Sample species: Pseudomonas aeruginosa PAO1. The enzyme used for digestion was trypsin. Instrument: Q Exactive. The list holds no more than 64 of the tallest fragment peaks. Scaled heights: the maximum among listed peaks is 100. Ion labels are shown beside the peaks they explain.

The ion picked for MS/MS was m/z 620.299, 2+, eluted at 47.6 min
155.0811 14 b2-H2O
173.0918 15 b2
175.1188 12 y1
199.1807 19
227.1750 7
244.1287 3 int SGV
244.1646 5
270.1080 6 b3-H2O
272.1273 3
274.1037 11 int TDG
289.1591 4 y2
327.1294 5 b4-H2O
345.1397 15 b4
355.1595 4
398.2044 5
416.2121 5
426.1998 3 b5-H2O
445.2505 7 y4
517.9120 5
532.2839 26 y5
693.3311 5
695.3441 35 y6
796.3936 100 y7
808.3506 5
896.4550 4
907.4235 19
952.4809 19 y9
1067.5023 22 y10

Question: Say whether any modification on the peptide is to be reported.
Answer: Negative.

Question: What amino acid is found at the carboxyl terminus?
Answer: R = arginine.

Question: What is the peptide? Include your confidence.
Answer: ATDGVTYSGVNR
ID confidence: 99%